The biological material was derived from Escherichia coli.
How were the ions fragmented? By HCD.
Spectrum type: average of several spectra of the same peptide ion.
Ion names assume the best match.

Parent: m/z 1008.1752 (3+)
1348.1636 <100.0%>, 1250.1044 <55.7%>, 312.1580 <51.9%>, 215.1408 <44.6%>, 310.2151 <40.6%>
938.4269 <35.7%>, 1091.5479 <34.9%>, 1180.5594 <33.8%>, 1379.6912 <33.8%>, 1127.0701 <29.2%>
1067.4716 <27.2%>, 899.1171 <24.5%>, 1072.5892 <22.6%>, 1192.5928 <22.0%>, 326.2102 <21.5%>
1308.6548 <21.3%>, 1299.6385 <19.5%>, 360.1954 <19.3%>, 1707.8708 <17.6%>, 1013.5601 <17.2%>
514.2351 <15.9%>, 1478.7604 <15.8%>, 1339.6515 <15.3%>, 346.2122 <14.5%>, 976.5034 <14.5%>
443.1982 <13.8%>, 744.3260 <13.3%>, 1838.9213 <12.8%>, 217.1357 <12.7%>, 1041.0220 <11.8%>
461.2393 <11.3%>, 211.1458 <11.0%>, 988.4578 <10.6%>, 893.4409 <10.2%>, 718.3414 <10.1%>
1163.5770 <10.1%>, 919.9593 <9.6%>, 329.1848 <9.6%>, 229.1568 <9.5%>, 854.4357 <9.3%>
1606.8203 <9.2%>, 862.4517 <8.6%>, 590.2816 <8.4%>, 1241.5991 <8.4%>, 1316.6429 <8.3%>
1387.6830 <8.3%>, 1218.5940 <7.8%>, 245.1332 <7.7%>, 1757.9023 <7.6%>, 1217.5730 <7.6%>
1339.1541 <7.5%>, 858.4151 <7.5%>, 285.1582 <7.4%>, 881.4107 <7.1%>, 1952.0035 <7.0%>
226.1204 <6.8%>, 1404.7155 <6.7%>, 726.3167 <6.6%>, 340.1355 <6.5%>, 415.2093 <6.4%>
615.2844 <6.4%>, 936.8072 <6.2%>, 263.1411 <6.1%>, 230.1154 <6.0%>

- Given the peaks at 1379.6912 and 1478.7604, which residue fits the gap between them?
  The gap comes to 99.0692. The residue that fits is valine (V), residue mass 99.0684.

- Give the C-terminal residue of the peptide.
  Lysine, written K.

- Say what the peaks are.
  211.1458 [internal IP]; 215.1408 [b2]; 217.1357 [internal LM-CO]; 230.1154 [internal TQ]; 245.1332 [internal LM]; 310.2151 [b3-H2O]; 312.1580 [internal PVD]; 329.1848 [y3-NH3]; 346.2122 [y3]; 443.1982 [internal PVDM]; 461.2393 [y4]; 514.2351 [internal PVDMA]; 590.2816 [y5]; 615.2844 [internal PVDMAT]; 718.3414 [y6]; 854.4357 [y15(2+)]; 881.4107 [y7]; 899.1171 [y24(3+)]; 919.9593 [y16(2+)]; 936.8072 [y25(3+)]; 938.4269 [y8]; 976.5034 [y17(2+)]; 1041.0220 [y18(2+)]; 1067.4716 [y9]; 1091.5479 [y19(2+)]; 1127.0701 [y20(2+)]; 1180.5594 [y10]; 1192.5928 [y21(2+)]; 1241.5991 [y22-NH3(2+)]; 1250.1044 [y22(2+)]; 1299.6385 [y23(2+)]; 1308.6548 [y11]; 1339.6515 [y24-NH3(2+)]; 1348.1636 [y24(2+)]; 1379.6912 [y12]; 1404.7155 [y25(2+)]; 1478.7604 [y13]; 1606.8203 [y14]; 1707.8708 [y15]; 1838.9213 [y16]; 1952.0035 [y17]

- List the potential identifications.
  LTIPVDMATELMTQVAKLEGYQEDQAK, confident, 99%